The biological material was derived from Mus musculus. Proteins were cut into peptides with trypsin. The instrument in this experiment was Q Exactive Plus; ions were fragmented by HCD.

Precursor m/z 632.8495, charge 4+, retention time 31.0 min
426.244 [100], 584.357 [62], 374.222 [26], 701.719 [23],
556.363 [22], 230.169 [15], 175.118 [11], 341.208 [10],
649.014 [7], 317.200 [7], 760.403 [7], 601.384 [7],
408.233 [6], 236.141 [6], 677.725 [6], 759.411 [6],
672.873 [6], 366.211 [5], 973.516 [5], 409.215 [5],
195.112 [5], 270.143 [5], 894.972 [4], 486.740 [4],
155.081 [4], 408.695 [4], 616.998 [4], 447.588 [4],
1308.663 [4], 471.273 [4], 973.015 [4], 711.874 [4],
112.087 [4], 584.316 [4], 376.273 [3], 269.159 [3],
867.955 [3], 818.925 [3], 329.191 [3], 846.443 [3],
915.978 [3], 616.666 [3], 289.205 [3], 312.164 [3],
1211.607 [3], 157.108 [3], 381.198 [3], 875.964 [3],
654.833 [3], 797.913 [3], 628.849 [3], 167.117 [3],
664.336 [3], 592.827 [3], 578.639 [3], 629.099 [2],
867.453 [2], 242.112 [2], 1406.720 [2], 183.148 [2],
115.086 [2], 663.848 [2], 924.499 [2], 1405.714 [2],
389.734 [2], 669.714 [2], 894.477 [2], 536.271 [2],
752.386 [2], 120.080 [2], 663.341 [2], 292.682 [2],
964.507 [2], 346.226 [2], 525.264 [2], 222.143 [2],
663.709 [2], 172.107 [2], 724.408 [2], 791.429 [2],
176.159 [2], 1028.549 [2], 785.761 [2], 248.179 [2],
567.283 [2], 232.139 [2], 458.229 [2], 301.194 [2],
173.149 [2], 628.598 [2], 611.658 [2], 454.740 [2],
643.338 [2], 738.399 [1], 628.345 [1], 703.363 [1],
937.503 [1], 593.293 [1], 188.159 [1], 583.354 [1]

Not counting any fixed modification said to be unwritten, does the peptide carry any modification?
Yes, report a TMT 6/10/11-plex tag on the N-terminus.

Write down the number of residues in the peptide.
It contains 22 residues.

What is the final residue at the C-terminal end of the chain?
Arginine [R].

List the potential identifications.
#1 [TMT6plex]-SGPLPPPPSERPPPPVRDPPGR (confidence 99%)

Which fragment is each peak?
m/z 112.09: imm(R-NH3)
m/z 155.08: internal GP
m/z 157.11: y1-H2O
m/z 167.12: internal PP-CO
m/z 175.12: y1
m/z 195.11: internal PP
m/z 230.17: tag ion
m/z 232.14: y2
m/z 289.21: a1
m/z 312.16: y3-NH3
m/z 317.20: b1
m/z 329.19: y3
m/z 346.23: a2
m/z 374.22: b2
m/z 408.23: y4-H2O
m/z 409.22: y4-NH3
m/z 426.24: y4
m/z 447.59: y12^3
m/z 471.27: b3
m/z 556.36: a4
m/z 567.28: internal PPSER
m/z 584.32: y16^3
m/z 584.36: b4
m/z 592.83: y11^2
m/z 616.67: y17^3
m/z 617.00: y17^3 iso1
m/z 628.35: precursor-H2O^4
m/z 628.60: precursor-NH3^4
m/z 628.85: precursor-NH3^4 iso1
m/z 629.10: precursor-NH3^4 iso2
m/z 649.01: y18^3
m/z 664.34: internal PPPSER
m/z 672.87: b11^2
m/z 701.72: b18^3
m/z 818.93: y15-NH3^2
m/z 867.45: y16-NH3^2
m/z 867.96: y16-NH3^2 iso1
m/z 875.96: y16^2
m/z 915.98: y17-NH3^2
m/z 924.50: y17^2
m/z 964.51: y18-NH3^2
m/z 973.02: y18^2
m/z 973.52: y9-NH3

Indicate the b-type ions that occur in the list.
b1, b2, b3, b4, b11 and b18.